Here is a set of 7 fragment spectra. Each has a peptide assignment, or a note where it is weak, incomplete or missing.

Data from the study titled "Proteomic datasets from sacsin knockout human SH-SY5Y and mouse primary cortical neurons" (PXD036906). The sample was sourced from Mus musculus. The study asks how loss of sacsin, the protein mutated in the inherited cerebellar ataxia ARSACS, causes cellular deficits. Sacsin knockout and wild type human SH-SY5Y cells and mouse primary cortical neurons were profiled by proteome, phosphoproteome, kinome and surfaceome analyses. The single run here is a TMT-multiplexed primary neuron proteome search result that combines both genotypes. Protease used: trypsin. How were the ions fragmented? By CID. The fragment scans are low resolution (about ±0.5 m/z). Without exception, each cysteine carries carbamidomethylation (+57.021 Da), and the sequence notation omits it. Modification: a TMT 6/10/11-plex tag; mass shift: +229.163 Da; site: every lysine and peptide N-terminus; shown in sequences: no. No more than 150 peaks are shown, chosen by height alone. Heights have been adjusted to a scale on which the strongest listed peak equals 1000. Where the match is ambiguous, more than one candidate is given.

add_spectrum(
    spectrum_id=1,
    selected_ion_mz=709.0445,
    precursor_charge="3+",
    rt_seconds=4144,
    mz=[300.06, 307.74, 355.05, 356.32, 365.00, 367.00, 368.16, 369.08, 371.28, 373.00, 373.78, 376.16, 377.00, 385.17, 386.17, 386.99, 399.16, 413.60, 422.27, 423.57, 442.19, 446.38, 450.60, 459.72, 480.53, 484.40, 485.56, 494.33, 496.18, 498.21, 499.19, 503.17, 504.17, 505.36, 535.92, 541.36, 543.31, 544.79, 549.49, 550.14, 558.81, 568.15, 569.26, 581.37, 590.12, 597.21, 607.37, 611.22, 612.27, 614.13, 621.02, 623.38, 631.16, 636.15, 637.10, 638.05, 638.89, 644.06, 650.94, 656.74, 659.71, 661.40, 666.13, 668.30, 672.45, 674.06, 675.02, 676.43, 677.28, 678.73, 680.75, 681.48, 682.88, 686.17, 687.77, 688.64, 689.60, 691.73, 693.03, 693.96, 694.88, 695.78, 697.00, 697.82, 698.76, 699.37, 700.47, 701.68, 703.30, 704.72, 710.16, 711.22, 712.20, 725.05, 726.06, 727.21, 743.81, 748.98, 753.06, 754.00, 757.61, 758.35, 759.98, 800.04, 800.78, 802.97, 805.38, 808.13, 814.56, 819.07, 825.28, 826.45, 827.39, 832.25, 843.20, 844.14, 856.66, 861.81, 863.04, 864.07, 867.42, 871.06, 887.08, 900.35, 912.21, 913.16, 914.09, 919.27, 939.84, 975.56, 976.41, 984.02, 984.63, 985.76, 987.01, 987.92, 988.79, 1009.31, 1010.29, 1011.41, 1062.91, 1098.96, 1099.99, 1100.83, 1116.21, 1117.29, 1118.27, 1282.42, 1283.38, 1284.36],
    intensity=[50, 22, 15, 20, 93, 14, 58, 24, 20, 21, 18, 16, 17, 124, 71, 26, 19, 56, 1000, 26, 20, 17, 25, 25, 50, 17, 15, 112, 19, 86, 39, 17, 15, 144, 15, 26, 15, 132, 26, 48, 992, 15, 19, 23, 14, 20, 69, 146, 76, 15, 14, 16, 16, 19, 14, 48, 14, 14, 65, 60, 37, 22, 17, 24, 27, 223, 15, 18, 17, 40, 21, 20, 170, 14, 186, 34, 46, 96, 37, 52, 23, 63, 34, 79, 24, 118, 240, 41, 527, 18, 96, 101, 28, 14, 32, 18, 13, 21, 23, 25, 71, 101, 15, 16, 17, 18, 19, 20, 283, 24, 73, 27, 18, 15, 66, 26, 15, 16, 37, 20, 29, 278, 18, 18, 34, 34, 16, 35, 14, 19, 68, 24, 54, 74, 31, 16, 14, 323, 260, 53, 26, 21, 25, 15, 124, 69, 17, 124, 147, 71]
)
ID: RGGNNN[Deamidated]GSEPSDVIIPLR
P(correct): 95%
PTMs: deamidation on N6
Calculated monoisotopic mass: 2124.1126 Da
Precursor error: -0.5 ppm
Protein match: Ephrin-B2 (Efnb2, P52800)
Observed mass: 2124.112 Da
Order taken from the database: R1-N5, G7-S8, D12-V13, P16-R18
Ions assigned: y3 385.17 | y4 498.21 | y5 611.22 | y7 825.28 | y8 912.21 | y9 1009.31 | y9++ 505.36 | y12 1282.42 | b5++ 365.00 | b6 843.20 | b6++ 422.27 | b8++ 494.33 | b9 1116.21 | b9++ 558.81 | b13++ 758.35 | b14++ 814.56 | b15++ 871.06 | b5-NH3 711.22 | y13++ or b12-H2O++ 699.37 | y4 iso1 499.19 | y5 iso1 612.27 | b5-NH3 iso1 712.20 | y7 iso1 826.45 | b6 iso1 844.14 | y9 iso1 1010.29 | b9 iso1 1117.29

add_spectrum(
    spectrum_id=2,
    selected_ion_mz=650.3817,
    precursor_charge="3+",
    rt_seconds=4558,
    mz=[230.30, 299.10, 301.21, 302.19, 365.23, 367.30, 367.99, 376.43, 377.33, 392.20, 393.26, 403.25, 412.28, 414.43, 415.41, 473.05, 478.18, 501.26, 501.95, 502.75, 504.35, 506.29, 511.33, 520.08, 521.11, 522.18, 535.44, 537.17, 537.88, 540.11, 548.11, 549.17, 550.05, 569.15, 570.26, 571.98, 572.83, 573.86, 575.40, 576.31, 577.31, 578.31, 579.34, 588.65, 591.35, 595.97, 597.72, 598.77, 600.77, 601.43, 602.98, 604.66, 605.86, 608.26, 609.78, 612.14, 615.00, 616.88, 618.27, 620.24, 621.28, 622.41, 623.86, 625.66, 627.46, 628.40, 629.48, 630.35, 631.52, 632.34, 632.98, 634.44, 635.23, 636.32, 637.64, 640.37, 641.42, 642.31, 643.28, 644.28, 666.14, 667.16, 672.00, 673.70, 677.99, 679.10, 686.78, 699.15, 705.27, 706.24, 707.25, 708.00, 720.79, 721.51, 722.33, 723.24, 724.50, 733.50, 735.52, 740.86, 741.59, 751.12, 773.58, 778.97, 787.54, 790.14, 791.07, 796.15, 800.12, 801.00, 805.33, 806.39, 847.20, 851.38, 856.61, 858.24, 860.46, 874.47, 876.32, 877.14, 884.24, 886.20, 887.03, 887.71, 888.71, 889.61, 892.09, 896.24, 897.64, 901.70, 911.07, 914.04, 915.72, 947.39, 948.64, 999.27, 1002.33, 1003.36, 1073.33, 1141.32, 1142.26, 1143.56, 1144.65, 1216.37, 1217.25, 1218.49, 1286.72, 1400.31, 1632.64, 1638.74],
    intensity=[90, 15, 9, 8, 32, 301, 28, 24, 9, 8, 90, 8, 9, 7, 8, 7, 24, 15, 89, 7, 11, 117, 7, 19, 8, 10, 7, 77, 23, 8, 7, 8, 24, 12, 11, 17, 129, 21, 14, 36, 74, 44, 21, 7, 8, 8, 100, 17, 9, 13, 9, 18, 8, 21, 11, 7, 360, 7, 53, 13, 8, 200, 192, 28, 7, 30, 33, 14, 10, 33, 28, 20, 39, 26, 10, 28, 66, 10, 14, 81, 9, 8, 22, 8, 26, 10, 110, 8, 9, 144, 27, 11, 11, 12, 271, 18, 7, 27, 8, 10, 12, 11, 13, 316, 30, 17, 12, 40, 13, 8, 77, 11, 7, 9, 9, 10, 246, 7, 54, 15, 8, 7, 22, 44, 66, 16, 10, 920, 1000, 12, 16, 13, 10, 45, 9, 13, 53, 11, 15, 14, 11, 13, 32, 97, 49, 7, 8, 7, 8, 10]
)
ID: YLAEVAAGDD[Dehydrated]KK
P(correct): 45%
Runners-up: YLAEVAAGD[Dehydrated]DKK (45%)
Protein match: 14-3-3 protein zeta/delta (Ywhaz, P63101)
Observed mass: 1948.123 Da
Ions assigned under the best match: y2 733.50 | y2++ 367.30 | y5 1002.33 | y5++ 501.95 | y6++ 537.17 | y7 1144.65 | y7++ 572.83 | y8++ 622.41 | y9++ 686.78 | y10++ 722.33 | y11++ 778.97 | b1 393.26 | b2 506.29 | b3 577.31 | b4 706.24 | b5 805.33 | b6 876.32 | b7 947.39 | b10 1216.37 | a1 365.23 | a2 478.18 | parent-H2O+++ 644.28 | b4 iso1 707.25 | b5 iso1 806.39 | b6 iso1 877.14 | y5 iso1 1003.36 | b10 iso1 1217.25

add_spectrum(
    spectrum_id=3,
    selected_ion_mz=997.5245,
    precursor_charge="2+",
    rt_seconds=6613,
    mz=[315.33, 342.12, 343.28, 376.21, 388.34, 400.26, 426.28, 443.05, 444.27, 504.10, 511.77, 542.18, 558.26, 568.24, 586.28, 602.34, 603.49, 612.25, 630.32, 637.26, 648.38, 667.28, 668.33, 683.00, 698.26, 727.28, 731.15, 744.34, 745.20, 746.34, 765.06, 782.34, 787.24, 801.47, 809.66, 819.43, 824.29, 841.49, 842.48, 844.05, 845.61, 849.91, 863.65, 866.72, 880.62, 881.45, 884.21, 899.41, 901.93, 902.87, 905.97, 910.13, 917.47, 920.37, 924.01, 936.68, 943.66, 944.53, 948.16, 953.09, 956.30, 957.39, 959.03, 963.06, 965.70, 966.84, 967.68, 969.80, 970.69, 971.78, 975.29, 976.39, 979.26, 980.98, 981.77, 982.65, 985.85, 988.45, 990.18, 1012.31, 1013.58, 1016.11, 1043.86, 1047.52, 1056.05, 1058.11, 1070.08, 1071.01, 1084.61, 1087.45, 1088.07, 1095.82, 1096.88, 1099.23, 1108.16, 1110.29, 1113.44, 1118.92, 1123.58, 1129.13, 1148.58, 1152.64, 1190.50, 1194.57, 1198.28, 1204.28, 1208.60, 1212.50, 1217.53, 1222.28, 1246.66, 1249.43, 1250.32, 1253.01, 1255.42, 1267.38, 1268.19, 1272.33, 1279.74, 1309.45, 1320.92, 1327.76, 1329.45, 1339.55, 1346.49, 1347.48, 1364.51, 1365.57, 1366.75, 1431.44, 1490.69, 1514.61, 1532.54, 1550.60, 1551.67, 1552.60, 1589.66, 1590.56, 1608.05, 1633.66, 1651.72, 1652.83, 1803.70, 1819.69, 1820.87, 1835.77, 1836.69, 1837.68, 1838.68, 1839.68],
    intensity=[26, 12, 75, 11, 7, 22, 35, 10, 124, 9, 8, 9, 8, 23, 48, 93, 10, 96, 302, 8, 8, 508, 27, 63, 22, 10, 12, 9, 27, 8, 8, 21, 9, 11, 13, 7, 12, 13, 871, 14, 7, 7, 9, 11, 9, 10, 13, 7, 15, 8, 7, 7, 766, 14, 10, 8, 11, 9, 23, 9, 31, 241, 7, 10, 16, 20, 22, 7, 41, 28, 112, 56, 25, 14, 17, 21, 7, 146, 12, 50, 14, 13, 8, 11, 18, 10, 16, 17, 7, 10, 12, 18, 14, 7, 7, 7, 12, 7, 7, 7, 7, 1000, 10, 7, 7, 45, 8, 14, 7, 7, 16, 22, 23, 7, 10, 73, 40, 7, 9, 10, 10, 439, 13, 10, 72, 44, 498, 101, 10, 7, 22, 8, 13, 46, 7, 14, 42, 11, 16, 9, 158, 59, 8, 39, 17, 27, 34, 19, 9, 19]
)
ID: ITWPN[Deamidated]GLTVDYVTER
P(correct): 99%
PTMs: deamidation on N5
Calculated monoisotopic mass: 1993.0359 Da
Precursor error: -0.8 ppm
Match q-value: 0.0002
Protein match: Prolow-density lipoprotein receptor-related protein 1 (Lrp1, Q91ZX7)
Observed mass: 1993.034 Da
Order taken from the database: G6-V9, T13-E14
Ions assigned: y5 667.28 | y6 782.34 | y10 1152.64 | y11 1267.38 | y12 1364.51 | y12++ 683.00 | y13 1550.60 | y14 1651.72 | b1 343.28 | b2 444.27 | b3 630.32 | b5 842.48 | b10 1327.76 | b11 1490.69 | b12 1589.66 | b14 1819.69 | y11-H2O 1249.43 | y12-H2O 1346.49 | b2-H2O 426.28 | b3-H2O 612.25 | a1 315.33 | a3 602.34 | parent-H2O++ 988.45 | y5 iso1 668.33 | y11 iso1 1268.19 | y12-H2O iso1 1347.48 | y12 iso1 1365.57 | y13 iso1 1551.67 | b12 iso1 1590.56 | y14 iso1 1652.83 | b14 iso1 1820.87

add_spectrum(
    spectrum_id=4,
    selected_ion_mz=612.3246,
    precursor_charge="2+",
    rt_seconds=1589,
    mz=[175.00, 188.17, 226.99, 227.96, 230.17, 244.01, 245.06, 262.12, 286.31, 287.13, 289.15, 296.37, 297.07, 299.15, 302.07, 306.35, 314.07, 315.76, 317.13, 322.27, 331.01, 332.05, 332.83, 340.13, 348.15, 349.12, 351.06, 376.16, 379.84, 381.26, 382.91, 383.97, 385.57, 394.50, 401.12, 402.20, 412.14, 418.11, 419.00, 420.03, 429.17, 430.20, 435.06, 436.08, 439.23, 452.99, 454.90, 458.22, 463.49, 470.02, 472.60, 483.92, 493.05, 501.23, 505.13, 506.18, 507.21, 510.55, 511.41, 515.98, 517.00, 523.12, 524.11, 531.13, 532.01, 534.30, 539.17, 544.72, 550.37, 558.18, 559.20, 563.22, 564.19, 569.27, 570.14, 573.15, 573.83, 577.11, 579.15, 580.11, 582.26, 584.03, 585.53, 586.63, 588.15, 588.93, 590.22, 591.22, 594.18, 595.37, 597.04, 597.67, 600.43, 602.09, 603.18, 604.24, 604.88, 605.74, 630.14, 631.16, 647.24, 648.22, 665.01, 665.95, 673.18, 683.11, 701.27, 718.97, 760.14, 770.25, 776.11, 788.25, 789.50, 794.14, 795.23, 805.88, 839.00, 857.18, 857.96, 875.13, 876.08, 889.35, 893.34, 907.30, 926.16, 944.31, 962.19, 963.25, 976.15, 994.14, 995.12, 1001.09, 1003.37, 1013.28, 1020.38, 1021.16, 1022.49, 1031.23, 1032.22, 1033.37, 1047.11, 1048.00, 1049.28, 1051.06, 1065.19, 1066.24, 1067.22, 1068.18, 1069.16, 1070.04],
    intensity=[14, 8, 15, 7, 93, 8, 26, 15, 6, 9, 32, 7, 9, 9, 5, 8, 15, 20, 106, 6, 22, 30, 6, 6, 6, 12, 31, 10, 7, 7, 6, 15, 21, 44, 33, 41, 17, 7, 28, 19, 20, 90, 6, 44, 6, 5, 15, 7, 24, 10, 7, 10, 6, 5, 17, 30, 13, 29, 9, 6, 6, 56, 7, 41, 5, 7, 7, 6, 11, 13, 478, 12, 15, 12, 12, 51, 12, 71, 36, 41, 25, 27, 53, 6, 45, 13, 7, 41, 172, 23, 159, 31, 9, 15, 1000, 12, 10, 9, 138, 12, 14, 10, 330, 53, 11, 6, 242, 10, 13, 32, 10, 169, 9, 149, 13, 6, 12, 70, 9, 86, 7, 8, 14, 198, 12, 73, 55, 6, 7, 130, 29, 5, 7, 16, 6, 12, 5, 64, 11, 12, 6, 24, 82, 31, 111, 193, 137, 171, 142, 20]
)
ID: SLEAASSSSR
P(correct): 99%
PTMs: only the fixed ones
Calculated monoisotopic mass: 1222.6356 Da
Precursor error: -0.8 ppm
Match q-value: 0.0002
Protein match: Large ribosomal subunit protein mL46 (Mrpl46, Q9EQI8)
Observed mass: 1222.635 Da
Order taken from the database: none
Ions assigned: y4 436.08 | y5 523.12 | y6 594.18 | y7 665.01 | y8 794.14 | y9 907.30 | b1 317.13 | b2 430.20 | b3 559.20 | b4 630.14 | b5 701.27 | b6 788.25 | b7 875.13 | b8 962.19 | b9 1049.28 | y2-NH3 245.06 | y3-H2O 331.01 | y3-NH3 332.05 | y4-NH3 419.00 | y5-NH3 506.18 | y6-NH3 577.11 | b6-H2O 770.25 | b7-H2O 857.18 | b8-H2O 944.31 | b9-H2O 1031.23 | a1 289.15 | a2 402.20 | a3 531.13 | parent-H2O++ 603.18 | y5-NH3 iso1 507.21 | y5 iso1 524.11 | y6 iso1 595.37 | b4 iso1 631.16 | y7 iso1 665.95 | y8 iso1 795.23 | b7 iso1 876.08 | b8 iso1 963.25 | b9-H2O iso1 1032.22

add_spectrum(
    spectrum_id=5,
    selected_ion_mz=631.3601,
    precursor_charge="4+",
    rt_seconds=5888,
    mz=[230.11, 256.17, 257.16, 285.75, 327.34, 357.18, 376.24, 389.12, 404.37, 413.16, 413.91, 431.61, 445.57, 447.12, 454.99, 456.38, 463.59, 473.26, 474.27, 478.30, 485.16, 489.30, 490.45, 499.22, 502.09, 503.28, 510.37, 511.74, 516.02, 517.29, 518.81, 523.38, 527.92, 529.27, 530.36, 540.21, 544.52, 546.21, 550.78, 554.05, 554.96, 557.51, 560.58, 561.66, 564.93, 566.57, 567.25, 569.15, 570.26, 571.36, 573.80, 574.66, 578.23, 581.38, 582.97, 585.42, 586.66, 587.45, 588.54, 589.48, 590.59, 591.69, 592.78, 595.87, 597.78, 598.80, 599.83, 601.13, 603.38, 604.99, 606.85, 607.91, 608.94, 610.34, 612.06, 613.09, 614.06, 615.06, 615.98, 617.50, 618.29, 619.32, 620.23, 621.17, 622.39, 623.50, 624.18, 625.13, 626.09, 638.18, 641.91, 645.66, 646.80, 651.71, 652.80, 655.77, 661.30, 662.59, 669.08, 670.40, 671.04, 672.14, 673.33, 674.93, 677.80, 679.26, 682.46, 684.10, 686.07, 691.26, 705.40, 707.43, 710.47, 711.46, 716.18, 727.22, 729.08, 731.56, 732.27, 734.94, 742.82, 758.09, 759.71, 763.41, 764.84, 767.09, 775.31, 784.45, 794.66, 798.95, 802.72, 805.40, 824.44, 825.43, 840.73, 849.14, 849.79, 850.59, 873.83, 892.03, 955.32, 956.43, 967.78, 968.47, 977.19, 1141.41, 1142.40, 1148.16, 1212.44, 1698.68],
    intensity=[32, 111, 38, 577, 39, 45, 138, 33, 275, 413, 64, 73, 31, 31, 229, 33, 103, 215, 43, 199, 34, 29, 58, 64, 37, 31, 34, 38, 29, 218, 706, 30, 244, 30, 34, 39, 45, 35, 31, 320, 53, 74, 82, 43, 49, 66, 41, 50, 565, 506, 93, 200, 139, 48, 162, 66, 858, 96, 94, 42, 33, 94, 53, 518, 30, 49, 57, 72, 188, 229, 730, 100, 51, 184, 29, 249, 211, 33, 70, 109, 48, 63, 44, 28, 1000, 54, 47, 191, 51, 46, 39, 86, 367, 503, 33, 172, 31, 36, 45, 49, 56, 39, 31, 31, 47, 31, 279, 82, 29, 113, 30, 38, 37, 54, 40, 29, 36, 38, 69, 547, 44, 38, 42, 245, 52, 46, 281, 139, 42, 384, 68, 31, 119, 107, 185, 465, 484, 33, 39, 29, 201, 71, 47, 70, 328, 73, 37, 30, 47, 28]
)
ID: PLLTGLMWAQQGATPGTPPK
P(correct): 99%
PTMs: only the fixed ones
Calculated monoisotopic mass: 2521.4132 Da
Precursor error: -0.8 ppm
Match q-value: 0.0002
Protein match: Mannosyl-oligosaccharide glucosidase (Mogs, Q80UM7)
Observed mass: 2521.411 Da
Order taken from the database: L2-L6, P15-T17
Ions assigned: y1 376.24 | y2 473.26 | y3 570.26 | y3++ 285.75 | y9++ 527.92 | y10++ 591.69 | y11++ 655.77 | y12++ 691.26 | y13++ 784.45 | b1 327.34 | b6 824.44 | b7++ 478.30 | b9++ 606.85 | b11++ 734.94 | b12++ 763.41 | b13++ 798.95 | b14++ 849.14 | b17++ 977.19 | y5-H2O 710.47 | y10-H2O++ 582.97 | y12-H2O++ 682.46 | y6++ or b6++ 413.16 | y2 iso1 474.27

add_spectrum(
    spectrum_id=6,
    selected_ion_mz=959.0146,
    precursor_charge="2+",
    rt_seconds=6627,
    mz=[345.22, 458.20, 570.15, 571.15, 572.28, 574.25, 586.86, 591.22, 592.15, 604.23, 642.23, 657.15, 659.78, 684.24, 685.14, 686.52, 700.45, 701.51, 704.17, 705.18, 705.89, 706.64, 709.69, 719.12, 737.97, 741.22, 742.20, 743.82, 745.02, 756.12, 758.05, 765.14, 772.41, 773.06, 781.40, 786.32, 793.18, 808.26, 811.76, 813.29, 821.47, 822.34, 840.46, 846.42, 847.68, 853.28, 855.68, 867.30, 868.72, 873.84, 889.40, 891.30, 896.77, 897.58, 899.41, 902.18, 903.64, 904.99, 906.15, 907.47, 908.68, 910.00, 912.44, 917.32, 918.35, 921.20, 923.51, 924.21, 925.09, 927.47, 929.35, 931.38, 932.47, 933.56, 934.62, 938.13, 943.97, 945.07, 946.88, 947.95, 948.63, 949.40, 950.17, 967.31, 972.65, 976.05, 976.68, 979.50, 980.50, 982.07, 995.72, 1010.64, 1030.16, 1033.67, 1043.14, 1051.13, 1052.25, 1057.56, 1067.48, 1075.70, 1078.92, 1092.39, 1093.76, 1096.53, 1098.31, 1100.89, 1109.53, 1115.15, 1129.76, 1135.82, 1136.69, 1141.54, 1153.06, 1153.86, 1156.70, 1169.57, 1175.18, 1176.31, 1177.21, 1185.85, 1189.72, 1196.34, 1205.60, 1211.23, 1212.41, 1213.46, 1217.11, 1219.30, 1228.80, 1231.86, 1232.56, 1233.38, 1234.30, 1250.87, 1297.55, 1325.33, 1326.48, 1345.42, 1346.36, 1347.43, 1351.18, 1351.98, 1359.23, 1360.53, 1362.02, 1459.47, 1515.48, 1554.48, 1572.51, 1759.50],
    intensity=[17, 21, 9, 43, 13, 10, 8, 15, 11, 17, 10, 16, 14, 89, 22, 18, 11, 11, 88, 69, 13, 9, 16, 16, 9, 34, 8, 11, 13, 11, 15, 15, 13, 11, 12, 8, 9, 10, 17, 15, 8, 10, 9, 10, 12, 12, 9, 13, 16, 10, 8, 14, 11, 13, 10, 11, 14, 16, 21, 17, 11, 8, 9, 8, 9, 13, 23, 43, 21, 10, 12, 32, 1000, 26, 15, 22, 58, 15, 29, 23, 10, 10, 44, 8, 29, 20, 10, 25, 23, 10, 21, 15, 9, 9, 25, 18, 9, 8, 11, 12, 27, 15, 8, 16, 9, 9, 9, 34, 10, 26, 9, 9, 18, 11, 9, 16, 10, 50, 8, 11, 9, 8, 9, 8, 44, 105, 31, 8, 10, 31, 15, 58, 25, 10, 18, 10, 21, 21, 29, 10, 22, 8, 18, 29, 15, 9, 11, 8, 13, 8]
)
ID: DLLLGPCVDLPMTSR selected as M+1
P(correct): 55%
Observed mass: 1916.015 Da (M+1 peak)
Ions assigned: y6 704.17 | y12 1345.42 | b2 458.20 | b3 571.15 | b4 684.24 | b5 741.22 | b9 1212.41 | b3 iso1 572.28 | b4 iso1 685.14 | b5 iso1 742.20

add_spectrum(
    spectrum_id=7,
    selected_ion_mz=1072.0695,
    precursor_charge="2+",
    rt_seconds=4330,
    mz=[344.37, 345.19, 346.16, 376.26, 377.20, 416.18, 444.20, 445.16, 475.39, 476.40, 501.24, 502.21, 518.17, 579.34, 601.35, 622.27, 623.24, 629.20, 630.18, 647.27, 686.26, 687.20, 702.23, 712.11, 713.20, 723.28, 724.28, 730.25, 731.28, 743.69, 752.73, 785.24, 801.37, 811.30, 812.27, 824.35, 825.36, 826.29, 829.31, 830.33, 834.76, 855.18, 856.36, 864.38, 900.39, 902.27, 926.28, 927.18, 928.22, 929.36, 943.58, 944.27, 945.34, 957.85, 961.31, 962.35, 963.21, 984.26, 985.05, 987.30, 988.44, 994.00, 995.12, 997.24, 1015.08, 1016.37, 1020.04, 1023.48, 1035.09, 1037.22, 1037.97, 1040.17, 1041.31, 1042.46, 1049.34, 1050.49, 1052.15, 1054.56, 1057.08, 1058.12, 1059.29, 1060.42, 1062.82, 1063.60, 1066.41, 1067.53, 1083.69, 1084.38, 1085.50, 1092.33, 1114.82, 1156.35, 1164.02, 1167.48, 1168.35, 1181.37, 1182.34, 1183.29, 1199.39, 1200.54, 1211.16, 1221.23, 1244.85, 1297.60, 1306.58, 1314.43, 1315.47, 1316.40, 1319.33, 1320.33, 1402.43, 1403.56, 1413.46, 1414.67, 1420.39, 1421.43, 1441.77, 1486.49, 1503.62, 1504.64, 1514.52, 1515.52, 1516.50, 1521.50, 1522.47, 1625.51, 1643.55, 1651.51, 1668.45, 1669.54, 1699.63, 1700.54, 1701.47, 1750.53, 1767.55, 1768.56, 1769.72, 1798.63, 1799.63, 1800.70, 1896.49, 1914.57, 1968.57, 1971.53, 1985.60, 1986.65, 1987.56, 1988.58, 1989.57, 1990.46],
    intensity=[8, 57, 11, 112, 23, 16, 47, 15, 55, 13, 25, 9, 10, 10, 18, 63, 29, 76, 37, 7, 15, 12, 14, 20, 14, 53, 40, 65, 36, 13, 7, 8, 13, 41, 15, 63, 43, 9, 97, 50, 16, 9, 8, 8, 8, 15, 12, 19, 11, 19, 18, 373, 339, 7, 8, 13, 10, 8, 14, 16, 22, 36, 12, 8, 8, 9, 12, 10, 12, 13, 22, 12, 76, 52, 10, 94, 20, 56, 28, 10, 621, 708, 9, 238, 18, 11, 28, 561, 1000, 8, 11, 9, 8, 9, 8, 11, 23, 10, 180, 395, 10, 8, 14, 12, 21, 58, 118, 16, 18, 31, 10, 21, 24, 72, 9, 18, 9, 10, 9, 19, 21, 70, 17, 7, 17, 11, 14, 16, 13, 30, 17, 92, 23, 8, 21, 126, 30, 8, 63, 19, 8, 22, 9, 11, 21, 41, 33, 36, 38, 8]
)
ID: DVGQTVDDPYTTFVK
P(correct): 99%
PTMs: only the fixed ones
Calculated monoisotopic mass: 2142.1250 Da
Precursor error: -0.3 ppm
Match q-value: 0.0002
Protein match: Cofilin-1 (Cfl1, P18760)
Observed mass: 2142.124 Da
Order taken from the database: P9-Y10
Ions assigned: y1 376.26 | y2 475.39 | y3 622.27 | y4 723.28 | y5 824.35 | y7 1084.38 | y8 1199.39 | y9 1314.43 | y10 1413.46 | y11 1514.52 | b1 345.19 | b2 444.20 | b3 501.24 | b4 629.20 | b5 730.25 | b6 829.31 | b7 944.27 | b8 1059.29 | b14 1767.55 | y8-NH3 1182.34 | b6-H2O 811.30 | b8-H2O 1041.31 | b11-NH3 1403.56 | y1 iso1 377.20 | b2 iso1 445.16 | y2 iso1 476.40 | b3 iso1 502.21 | y3 iso1 623.24 | b4 iso1 630.18 | b5 iso1 731.28 | y5 iso1 825.36 | b6 iso1 830.33 | y8-NH3 iso1 1183.29